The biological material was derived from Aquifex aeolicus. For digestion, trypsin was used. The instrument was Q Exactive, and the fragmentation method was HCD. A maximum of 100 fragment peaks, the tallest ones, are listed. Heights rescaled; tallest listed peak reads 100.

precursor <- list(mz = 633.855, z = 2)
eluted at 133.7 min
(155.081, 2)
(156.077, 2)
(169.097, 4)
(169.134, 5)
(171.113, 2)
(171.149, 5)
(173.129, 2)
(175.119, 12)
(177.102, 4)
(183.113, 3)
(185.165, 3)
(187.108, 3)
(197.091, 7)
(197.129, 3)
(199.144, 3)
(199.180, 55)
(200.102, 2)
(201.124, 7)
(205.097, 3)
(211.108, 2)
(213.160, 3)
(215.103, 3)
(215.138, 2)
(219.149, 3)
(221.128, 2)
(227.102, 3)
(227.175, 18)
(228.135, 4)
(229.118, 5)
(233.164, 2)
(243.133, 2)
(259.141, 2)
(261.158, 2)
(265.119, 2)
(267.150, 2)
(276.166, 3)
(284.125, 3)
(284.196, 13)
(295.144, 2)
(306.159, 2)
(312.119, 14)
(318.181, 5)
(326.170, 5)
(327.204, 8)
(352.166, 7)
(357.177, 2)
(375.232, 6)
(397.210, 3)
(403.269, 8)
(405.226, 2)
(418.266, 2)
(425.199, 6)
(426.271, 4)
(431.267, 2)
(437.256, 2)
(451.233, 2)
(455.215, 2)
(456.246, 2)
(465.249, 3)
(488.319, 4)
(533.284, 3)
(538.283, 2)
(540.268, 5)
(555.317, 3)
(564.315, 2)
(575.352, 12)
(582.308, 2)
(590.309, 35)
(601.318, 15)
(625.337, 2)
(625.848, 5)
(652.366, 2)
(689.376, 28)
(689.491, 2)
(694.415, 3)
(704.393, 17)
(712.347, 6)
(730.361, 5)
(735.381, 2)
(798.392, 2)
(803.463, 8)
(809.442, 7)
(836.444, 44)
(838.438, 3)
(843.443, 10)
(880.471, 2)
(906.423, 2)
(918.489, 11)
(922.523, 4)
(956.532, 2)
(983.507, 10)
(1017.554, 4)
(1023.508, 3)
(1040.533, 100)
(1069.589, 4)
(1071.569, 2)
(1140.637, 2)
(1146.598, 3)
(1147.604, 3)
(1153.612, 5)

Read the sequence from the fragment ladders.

With a charge of 2+, the precursor at m/z 633.855 amounts to 1265.695 Da as a neutral molecule.

y series read C-terminus first; origin at water plus a proton (19.018):
y1 175.119: +156.101 = R
y2 306.159: +131.040 = M
y3 405.226: +99.067 = V
y4 533.284: +128.058 = Q
y5 590.309: +57.025 = G
y6 689.376: +99.067 = V
y7 836.444: +147.068 = F
y8 983.507: +147.063 = F
y9 1040.533: +57.026 = G
y10 1153.612: +113.079 = L/I
From the final y ion to the whole peptide (MH+): 113.09 = L/I

Start at 1.007 (a proton) and follow the b series from the N-terminus:
b2 227.175: +226.168 = a gap consistent with L/I + L/I
b3 284.196: +57.021 = G
b4 431.267: +147.071 = F

Answer: the peptide is LIGFFVGQVMR, with calculated mass 1265.695 Da. The mass differences alone cannot distinguish L from I.

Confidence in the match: very strong, 99%
Peak identities:
| m/z | ion |
|---|---|
| 171.113 | int(IG) |
| 175.119 | y(1) |
| 177.102 | int(GF-CO) |
| 199.180 | a(2) |
| 205.097 | int(GF) |
| 227.175 | b(2) |
| 228.135 | int(QV) |
| 267.150 | int(FF-CO) |
| 284.196 | b(3) |
| 295.144 | int(FF) |
| 306.159 | y(2) |
| 318.181 | int(IGF) |
| 352.166 | int(GFF) |
| 403.269 | a(4) |
| 405.226 | y(3) |
| 431.267 | b(4) |
| 451.233 | int(GFFV) |
| 465.249 | int(IGFF) |
| 533.284 | y(4) |
| 590.309 | y(5) |
| 625.337 | prec-NH3 2+ |
| 689.376 | y(6) |
| 836.444 | y(7) |
| 983.507 | y(8) |
| 1023.508 | y(9)-NH3 |
| 1040.533 | y(9) |
| 1153.612 | y(10) |
Another precursor seems to contribute: VVQVQPVEVDVESLVTR, charge 3, m/z 632.69; its peaks: b(2) 199.144, y(2) 276.166, b(3) 327.204, y(3) 375.232, b(4) 426.271, y(4) 488.319, y(5) 575.352, y(6) 704.393, y(7) 803.463, y(8) 918.489, y(9) 1017.554, y(10) 1146.598